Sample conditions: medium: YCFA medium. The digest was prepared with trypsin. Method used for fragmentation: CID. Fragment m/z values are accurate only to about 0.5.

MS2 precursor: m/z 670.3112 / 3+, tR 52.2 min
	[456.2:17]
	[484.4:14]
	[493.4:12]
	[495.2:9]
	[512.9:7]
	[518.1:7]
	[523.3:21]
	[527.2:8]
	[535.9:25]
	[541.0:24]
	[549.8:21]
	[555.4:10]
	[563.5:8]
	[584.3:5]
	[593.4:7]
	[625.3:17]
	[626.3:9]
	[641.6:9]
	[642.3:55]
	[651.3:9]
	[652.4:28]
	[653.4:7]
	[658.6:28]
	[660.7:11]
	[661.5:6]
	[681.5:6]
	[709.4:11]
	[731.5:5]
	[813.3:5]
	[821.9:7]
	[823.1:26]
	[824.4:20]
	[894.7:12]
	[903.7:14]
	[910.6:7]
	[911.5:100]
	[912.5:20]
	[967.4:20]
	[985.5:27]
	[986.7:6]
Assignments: {"y6": 709.4, "y8 +SD": 911.5, "y8^2": 456.2, "y9^2 +I": 512.9, "b9": 985.5, "b9^2": 493.4, "b10^2 +I": 549.8, "b11^2 +S": 593.4, "b12^2 +D": 651.3, "b15^2 +NDL": 821.9, "b16^2 +Y": 903.7, "b6-H2O": 681.5, "b9-H2O": 967.4, "b9-H2O^2": 484.4, "b10-H2O^2": 541.0, "y8 iso1": 912.5, "b9 iso1": 986.7}
Call: EFAHLTGNDISDNDLYGK
Assignment confidence: 0.90
Modifications: none
Elemental formula: C87H129N23O32
Calculated mass: 2007.9174 Da
Precursor mass error: -2.8 ppm
Share of listed intensity explained: 49%
Taxon: Butyrivibrio fibrisolvens
Stretches of unproven order: E1-D9, N13-L15, G17-K18